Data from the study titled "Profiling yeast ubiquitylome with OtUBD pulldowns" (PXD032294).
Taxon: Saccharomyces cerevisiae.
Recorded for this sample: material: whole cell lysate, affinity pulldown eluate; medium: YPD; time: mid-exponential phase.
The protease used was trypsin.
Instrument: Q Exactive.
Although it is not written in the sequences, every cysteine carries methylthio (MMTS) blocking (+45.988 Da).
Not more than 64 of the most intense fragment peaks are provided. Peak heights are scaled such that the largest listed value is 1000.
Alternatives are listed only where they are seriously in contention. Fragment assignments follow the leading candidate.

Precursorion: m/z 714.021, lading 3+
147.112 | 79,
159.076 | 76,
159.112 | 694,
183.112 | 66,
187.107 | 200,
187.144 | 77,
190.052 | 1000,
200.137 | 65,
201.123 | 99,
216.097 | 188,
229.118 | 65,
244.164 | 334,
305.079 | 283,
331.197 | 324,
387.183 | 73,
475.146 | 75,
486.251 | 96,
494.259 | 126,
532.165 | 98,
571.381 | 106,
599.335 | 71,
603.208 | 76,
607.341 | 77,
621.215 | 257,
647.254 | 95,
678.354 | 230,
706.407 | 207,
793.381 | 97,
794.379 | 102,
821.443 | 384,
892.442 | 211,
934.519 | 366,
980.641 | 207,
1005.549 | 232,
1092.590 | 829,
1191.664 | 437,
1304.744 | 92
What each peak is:
b1: 190.052
y10: 1092.590
int. VS-CO: 159.112
y11: 1191.664
y7: 821.443
y8: 934.519
y2: 244.164
y3: 331.197
b2: 305.079
b6: 621.215
y9: 1005.549
y6: 706.407
int. VS: 187.107
int. SQ: 216.097
y4: 494.259
int. LD-CO: 201.123
b5-H2O: 532.165
y12: 1304.744
y1: 147.112
y5: 607.341
int. TG: 159.076
b6-H2O: 603.208
b4-H2O: 475.146
int. SALD: 387.183
int. LD: 229.118
Candidate: (ac)-M(ox)DSTGASQIVSALDVIYSPK (high, 99%)
Chemical formula: C92H150N22O34S | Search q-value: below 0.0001 | Precursor neutral mass: 2139.041 Da